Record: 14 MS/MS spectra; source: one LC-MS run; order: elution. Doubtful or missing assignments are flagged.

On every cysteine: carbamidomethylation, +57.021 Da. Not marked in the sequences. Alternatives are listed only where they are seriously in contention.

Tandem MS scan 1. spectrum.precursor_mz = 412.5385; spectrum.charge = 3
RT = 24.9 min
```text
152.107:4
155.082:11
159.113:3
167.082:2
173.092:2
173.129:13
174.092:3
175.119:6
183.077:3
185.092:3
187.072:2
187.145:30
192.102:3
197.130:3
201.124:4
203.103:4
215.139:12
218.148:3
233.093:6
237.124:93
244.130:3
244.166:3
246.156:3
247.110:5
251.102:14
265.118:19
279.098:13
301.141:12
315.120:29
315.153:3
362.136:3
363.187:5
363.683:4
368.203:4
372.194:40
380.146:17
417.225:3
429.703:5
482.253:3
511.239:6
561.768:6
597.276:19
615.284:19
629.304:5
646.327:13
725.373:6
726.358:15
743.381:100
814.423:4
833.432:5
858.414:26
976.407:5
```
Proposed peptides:
  SPTLKDTDMAR picked at isotope +1, 30%
Measured neutral mass: 1234.594 Da (M+1 peak)
Annotated peaks: {"b2-H2O": 167.082, "y1": 175.119, "b2": 185.092, "y2": 246.156, "b7-NH3 2+": 363.683, "b7 2+": 372.194, "b7-H2O": 725.373, "b7-NH3": 726.358, "b7": 743.381, "b8": 858.414}

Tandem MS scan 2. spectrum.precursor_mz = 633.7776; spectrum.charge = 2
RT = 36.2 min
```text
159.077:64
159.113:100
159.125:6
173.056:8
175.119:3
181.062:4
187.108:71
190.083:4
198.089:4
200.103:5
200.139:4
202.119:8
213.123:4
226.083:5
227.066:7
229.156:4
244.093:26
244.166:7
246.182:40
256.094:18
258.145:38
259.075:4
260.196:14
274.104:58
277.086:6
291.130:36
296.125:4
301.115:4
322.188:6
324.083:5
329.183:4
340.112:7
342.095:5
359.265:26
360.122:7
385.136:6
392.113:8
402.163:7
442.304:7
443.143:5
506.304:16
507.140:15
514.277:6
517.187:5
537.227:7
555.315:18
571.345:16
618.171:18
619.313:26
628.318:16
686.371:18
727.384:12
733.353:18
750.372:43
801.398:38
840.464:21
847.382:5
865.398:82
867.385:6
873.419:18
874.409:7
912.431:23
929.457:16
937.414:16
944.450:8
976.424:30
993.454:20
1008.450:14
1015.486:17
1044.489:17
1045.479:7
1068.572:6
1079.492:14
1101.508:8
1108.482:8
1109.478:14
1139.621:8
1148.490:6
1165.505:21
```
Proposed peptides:
  AN[Deamidated]SQDDEM[Oxidation]LVK, 80%
  ASN[Deamidated]QDDEM[Oxidation]LVK, 15%
The peaks leave doubt about the order of one residue pair.
Measured neutral mass: 1265.541 Da
Annotated peaks under the best match: {"a2": 159.077, "y2-NH3": 229.156, "y2": 246.182, "b3-H2O": 256.094, "b3": 274.104, "y3": 359.265, "b4-NH3": 385.136, "int. DEM[Oxidation]": 392.113, "b4": 402.163, "y4-CH4SO": 442.304, "y4": 506.304, "int. DDEM[Oxidation]": 507.140, "b5": 517.187, "y5-CH4SO": 571.345, "y6-CH4SO": 686.371, "y6": 750.372, "y7-CH4SO": 801.398, "y7-H2O": 847.382, "y7": 865.398, "y8-CH4SO": 929.457, "y8-NH3": 976.424, "y8": 993.454}

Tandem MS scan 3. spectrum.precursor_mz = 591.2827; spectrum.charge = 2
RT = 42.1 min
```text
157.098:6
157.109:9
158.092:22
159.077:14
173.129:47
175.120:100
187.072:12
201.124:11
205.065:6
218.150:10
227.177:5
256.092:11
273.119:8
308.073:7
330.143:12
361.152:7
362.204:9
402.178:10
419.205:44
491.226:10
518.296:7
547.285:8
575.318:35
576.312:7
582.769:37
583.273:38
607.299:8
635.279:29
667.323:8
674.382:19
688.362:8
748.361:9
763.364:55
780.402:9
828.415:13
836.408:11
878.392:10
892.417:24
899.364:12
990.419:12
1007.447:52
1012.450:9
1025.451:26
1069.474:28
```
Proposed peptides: no reliable match
Measured neutral mass: 1180.551 Da

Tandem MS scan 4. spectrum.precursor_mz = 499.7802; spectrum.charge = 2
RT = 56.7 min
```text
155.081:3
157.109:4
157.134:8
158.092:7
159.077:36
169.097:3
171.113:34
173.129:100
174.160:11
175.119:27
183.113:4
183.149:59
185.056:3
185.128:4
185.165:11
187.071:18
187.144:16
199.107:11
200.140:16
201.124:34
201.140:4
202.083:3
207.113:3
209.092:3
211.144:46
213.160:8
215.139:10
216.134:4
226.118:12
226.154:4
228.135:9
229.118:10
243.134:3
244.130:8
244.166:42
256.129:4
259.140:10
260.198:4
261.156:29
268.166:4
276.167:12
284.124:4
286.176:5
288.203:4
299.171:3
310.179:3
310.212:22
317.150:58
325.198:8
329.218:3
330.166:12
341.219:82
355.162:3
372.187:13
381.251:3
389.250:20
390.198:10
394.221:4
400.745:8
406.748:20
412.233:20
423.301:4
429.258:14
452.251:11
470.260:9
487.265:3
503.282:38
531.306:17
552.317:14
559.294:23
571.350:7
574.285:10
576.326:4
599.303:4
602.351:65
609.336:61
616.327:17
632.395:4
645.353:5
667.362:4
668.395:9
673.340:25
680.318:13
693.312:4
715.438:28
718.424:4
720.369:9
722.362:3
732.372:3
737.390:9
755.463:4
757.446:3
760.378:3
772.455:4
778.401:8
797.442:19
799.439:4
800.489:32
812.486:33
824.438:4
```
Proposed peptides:
  GEPLVLENK, 90%
Measured neutral mass: 997.546 Da
Annotated peaks: {"a2": 159.077, "b2": 187.071, "y2-NH3": 244.130, "a3": 256.129, "y2": 261.156, "b3": 284.124, "int. PLV": 310.212, "y3-H2O": 372.187, "y3": 390.198, "y7 2+": 406.748, "y4": 503.282, "y5": 602.351, "y6": 715.438, "y7": 812.486}

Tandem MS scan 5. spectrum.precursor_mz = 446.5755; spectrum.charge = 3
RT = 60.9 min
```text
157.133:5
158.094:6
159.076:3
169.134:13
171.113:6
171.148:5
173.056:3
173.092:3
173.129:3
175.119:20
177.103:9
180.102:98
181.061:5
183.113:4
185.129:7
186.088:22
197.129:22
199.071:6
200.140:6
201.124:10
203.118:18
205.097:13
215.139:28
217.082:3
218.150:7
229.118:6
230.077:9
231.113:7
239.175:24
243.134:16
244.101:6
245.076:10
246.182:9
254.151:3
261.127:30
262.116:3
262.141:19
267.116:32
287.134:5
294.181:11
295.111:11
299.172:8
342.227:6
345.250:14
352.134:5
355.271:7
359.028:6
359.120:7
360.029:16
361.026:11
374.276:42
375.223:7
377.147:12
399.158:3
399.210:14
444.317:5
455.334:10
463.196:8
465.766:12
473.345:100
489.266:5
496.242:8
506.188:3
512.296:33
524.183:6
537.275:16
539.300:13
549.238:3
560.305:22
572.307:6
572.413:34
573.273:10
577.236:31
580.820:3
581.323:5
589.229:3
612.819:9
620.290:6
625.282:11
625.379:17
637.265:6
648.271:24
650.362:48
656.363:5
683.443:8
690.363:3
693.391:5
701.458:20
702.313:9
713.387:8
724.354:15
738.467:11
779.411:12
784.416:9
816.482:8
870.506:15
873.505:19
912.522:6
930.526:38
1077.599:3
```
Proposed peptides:
  IM[Oxidation]FGGDEVLK[Methyl]AK, 90%
Measured neutral mass: 1336.705 Da
Annotated peaks: {"b2-CH4SO": 197.129, "y2-H2O": 200.140, "y2-NH3": 201.124, "y2": 218.150, "int. GGD": 230.077, "b2": 261.127, "y6-H2O 2+": 342.227, "int. M[Oxidation]FG": 352.134, "int. VLK[Methyl]": 355.271, "int. GGDE": 359.120, "int. FGGD": 377.147, "y4-H2O": 455.334, "y9 2+": 465.766, "y4": 473.345, "y10 2+": 539.300, "y5": 572.413, "y11-CH4SO 2+": 580.820, "y11 2+": 612.819, "b6": 637.265, "y6-H2O": 683.443, "y6": 701.458, "b7-CH4SO": 702.313, "y7": 816.482, "y8": 873.505, "y9-H2O": 912.522, "y9": 930.526, "y10": 1077.599}

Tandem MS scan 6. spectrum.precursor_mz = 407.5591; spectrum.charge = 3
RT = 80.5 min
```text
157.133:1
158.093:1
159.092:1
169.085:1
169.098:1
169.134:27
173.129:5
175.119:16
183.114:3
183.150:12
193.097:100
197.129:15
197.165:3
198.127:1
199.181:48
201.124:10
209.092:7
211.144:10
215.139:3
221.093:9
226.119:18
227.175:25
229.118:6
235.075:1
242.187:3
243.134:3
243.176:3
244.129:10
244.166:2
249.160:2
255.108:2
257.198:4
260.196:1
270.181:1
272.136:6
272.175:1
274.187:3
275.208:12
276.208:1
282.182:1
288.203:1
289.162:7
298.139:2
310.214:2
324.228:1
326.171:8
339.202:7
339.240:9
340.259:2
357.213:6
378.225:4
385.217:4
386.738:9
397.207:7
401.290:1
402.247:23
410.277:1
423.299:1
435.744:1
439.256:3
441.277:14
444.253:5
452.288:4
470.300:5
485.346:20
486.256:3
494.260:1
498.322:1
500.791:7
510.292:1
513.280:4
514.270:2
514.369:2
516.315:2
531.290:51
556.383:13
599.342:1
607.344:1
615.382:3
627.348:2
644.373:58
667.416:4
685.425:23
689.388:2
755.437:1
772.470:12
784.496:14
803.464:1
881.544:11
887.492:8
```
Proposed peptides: unassigned
Measured neutral mass: 1219.655 Da

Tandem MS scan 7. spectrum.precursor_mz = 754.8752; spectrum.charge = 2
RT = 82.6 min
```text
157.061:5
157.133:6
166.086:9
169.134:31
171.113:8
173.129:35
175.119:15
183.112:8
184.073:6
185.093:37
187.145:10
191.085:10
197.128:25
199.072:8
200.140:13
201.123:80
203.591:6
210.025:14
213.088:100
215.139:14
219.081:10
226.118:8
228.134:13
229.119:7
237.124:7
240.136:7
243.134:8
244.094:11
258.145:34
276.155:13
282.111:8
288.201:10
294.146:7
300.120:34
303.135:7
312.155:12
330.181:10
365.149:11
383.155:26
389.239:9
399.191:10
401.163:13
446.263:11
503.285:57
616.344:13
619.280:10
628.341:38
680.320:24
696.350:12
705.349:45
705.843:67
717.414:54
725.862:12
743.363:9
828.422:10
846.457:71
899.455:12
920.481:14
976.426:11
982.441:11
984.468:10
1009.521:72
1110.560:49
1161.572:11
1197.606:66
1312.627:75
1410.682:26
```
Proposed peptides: unknown
Measured neutral mass: 1507.736 Da

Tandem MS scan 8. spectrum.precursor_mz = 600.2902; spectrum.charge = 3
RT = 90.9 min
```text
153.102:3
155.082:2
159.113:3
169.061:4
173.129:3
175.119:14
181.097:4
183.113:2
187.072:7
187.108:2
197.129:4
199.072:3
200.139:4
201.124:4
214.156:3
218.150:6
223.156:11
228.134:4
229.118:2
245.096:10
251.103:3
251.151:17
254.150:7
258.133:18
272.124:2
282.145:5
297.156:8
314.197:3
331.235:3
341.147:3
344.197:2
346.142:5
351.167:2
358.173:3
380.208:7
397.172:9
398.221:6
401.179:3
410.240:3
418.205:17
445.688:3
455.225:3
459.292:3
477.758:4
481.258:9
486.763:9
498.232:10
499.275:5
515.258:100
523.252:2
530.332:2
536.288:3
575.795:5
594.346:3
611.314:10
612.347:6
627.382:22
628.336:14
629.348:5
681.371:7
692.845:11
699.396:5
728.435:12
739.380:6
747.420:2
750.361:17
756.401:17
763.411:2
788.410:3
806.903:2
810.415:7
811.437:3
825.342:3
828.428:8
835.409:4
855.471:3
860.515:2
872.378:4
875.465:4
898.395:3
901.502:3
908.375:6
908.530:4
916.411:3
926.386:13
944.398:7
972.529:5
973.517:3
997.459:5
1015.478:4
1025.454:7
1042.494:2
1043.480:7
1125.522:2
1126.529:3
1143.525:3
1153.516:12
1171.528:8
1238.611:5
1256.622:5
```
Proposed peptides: none found
Measured neutral mass: 1797.849 Da

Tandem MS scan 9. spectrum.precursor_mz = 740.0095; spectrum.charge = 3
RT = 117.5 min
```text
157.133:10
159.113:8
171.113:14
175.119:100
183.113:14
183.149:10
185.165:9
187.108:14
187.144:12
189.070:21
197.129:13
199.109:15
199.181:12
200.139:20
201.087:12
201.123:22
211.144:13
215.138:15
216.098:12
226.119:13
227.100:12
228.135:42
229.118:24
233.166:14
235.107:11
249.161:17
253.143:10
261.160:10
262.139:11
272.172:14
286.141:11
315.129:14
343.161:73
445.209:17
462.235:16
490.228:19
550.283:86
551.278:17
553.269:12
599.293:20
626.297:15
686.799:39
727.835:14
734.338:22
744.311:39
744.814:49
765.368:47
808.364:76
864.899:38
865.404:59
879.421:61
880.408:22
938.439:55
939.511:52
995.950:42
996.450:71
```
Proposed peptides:
  GGLDFLKDDENINSQPFMR with a sodium ion in place of a proton (+21.982 Da); the site is not settled, 90%
Measured neutral mass: 2217.007 Da
Annotated peaks: {"int. GL": 171.113, "y1": 175.119, "a3": 200.139, "int. LD-CO": 201.123, "int. SQ": 216.098, "int. QP": 226.119, "b3": 228.135, "int. LD": 229.118, "int. FL-CO": 233.166, "int. FL": 261.160, "int. GLD": 286.141, "b4": 343.161, "a5": 462.235, "b5": 490.228, "y4": 550.283, "y11 2+": 686.799, "prec-NH3 3+": 734.338, "y12 2+": 744.311, "y12 2+ 13C": 744.814, "y6": 765.368, "y13 2+": 808.364, "y14 2+": 864.899, "y14 2+ 13C": 865.404, "y7": 879.421, "y15 2+": 938.439, "y16 2+": 995.950, "y16 2+ 13C": 996.450}

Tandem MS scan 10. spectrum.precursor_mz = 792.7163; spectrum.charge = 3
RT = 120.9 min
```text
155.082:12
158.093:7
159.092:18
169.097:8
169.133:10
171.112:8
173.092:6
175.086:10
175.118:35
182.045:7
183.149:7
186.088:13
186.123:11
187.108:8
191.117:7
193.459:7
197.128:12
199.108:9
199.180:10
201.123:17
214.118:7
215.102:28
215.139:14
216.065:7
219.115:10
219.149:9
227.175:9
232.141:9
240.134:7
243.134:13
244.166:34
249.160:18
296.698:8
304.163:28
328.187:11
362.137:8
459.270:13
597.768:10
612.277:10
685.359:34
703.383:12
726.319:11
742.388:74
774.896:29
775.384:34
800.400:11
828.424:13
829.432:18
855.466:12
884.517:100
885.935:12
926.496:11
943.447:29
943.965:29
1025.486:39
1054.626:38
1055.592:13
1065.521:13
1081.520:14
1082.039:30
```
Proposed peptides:
  VDLYDDGHTAIVEAIGPELGNR, carrying a sodium ion in place of a proton (+21.982 Da) at an undetermined site, 90%
Measured neutral mass: 2375.127 Da
Annotated peaks: {"y1-NH3": 158.093, "y1": 175.118, "a2": 187.108, "b2": 215.102, "b3": 328.187, "y4": 459.270, "y6": 685.359, "y7": 742.388, "y16 2+": 828.424, "y8": 855.466, "y17 2+": 885.935, "y9": 926.496, "y18 2+": 943.447, "y20 2+": 1081.520}

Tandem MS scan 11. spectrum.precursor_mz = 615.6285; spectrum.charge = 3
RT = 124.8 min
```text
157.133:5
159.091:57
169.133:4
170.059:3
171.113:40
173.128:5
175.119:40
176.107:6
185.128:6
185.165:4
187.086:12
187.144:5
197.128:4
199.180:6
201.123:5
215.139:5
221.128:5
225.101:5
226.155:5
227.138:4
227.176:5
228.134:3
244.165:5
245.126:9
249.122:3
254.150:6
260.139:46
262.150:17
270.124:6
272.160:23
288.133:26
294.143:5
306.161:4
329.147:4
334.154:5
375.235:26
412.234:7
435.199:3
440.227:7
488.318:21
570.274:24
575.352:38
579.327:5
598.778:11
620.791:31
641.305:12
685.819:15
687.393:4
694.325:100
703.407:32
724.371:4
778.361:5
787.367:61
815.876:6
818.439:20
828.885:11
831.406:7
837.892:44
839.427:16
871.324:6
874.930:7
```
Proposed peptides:
  GLTWFTPSDDQSLISR with a sodium ion in place of a proton (+21.982 Da) (unlocalised), 90%
Measured neutral mass: 1843.864 Da
Annotated peaks: {"imm W": 159.091, "b2": 171.113, "int. SL-CO": 173.128, "y1": 175.119, "int. LT-CO": 187.144, "int. LT-H2O": 197.128, "int. LI-CO": 199.180, "int. SL": 201.123, "int. LT": 215.139, "int. FT-CO": 221.128, "int. LI": 227.176, "a3": 244.165, "y2-NH3": 245.126, "int. FT": 249.122, "b3-H2O": 254.150, "int. TW-CO": 260.139, "y2": 262.150, "int. TW-H2O": 270.124, "b3": 272.160, "int. TW": 288.133, "int. WF-CO": 306.161, "int. WF": 334.154, "y3": 375.235, "int. TWF": 435.199, "b4-H2O": 440.227, "y4": 488.318, "y10 2+": 570.274, "y5": 575.352, "y11 2+": 620.791, "y12-NH3 2+": 685.819, "y12 2+": 694.325, "y6": 703.407, "y13-H2O 2+": 778.361, "y13 2+": 787.367, "y7": 818.439, "y14-H2O 2+": 828.885, "y14 2+": 837.892}

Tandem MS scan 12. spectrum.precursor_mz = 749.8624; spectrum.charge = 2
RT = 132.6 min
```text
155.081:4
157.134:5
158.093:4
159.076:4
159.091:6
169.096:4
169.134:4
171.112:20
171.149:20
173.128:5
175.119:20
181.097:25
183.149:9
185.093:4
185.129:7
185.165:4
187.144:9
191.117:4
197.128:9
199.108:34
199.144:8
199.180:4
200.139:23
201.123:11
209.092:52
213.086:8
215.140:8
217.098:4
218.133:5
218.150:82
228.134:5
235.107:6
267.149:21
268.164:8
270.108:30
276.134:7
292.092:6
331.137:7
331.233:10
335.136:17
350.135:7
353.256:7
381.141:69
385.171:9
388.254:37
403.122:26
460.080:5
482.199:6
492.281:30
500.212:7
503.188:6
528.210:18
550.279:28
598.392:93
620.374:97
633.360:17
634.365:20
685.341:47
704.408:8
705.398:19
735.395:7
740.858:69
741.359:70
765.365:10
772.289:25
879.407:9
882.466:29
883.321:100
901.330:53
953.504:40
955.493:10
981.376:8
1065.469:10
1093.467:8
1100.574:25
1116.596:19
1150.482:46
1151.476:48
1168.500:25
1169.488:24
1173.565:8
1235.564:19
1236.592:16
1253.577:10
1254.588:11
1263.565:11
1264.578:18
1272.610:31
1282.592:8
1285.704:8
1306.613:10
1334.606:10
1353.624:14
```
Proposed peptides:
  EPGDFAFDPLGLAK and a sodium ion in place of a proton (+21.982 Da), position not fixed by the fragments, 90%
Measured neutral mass: 1497.710 Da
Annotated peaks: {"int. PG": 155.081, "int. LA-CO": 157.134, "int. LG": 171.112, "int. LA": 185.129, "a2": 199.108, "y2-H2O": 200.139, "y2-NH3": 201.123, "b2-H2O": 209.092, "y2": 218.150, "int. PLG": 268.164, "int. PGD": 270.108, "y3": 331.233, "b4-H2O": 381.141, "y4": 388.254, "int. FAFD[Cation:Na]": 503.188, "b5-H2O": 528.210, "y6": 598.392, "y13 2+": 685.341, "y7": 735.395, "prec-H2O 2+": 740.858, "prec-H2O 2+ 13C": 741.359, "y8": 882.466, "b8-H2O": 883.321, "b8": 901.330, "y9": 953.504, "b10-H2O": 1093.467, "y10": 1100.574, "b11-H2O": 1150.482, "b11-H2O 13C": 1151.476, "b11": 1168.500, "b12-H2O": 1263.565, "y12": 1272.610, "b13-H2O": 1334.606}

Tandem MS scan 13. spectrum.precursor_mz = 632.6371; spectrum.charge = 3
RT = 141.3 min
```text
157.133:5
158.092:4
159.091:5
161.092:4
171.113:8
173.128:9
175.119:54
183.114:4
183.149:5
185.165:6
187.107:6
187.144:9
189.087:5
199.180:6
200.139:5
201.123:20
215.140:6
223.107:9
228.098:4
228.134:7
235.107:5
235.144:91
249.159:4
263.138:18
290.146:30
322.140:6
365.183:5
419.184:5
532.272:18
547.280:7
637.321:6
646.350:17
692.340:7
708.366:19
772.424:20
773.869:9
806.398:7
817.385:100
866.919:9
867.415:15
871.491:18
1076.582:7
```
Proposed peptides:
  YVSYALLSGDSSVLEDR + a sodium ion in place of a proton (+21.982 Da) (site open), 90%
Measured neutral mass: 1894.889 Da
Annotated peaks: {"y1-NH3": 158.092, "int. LS-CO": 173.128, "y1": 175.119, "int. LS-H2O": 183.114, "int. VS": 187.107, "int. LS": 201.123, "int. YA": 235.107, "a2": 235.144, "b2": 263.138, "y2": 290.146, "int. SYA": 322.140, "y3": 419.184, "y4": 532.272, "y13 2+": 692.340, "y14 2+": 773.869, "y15 2+": 817.385, "y16 2+": 866.919, "y16 2+ 13C": 867.415}

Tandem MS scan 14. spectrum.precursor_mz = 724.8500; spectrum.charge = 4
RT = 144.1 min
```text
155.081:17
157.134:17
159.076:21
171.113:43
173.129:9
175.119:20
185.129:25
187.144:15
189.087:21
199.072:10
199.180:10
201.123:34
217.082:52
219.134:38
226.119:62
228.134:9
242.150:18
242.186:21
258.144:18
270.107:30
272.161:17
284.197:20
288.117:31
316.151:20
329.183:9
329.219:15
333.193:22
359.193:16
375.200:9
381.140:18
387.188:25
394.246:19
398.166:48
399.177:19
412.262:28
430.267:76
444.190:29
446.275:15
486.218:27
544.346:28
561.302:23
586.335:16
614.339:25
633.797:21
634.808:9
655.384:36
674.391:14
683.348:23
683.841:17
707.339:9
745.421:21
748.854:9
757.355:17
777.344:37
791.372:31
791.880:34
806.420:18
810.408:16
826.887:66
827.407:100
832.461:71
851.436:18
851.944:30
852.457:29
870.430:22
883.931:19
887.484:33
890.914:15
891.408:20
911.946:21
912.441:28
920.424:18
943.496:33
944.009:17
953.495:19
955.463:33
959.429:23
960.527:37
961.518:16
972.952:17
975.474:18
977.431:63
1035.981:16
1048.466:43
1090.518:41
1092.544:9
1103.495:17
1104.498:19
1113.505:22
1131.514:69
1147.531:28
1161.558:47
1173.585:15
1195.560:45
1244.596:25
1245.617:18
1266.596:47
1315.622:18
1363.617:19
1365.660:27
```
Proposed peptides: no reliable match
Measured neutral mass: 2895.371 Da

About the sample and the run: Protein cleavage by trypsin. Measurements were performed with Q Exactive as the instrument.